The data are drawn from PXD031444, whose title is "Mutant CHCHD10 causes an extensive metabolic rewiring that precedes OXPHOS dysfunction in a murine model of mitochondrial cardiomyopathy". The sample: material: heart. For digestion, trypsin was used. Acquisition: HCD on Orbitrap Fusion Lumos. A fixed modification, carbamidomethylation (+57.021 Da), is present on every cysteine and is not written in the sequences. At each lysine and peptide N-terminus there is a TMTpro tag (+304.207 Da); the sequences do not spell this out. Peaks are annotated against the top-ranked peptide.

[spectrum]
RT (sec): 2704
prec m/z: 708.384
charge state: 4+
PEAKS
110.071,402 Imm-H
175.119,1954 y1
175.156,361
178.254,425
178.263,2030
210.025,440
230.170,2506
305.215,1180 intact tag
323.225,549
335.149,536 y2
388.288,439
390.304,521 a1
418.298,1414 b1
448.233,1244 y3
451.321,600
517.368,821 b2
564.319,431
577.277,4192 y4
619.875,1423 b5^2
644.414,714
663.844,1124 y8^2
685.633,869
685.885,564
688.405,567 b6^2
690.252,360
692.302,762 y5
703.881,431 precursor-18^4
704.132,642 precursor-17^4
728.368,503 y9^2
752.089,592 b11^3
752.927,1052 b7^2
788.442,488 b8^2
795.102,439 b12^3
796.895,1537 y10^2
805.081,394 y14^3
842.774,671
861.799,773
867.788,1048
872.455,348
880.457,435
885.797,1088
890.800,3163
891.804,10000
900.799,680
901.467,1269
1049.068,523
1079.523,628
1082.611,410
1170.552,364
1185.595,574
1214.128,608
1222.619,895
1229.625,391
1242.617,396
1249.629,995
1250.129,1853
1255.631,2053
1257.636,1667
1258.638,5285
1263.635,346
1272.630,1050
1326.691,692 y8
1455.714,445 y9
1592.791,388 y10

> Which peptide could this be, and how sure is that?
LVCKEHEAMKDELCR
Assignment confidence: secure

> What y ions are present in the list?
y1, y2, y3, y4, y5, y8, y9, y10 and y14.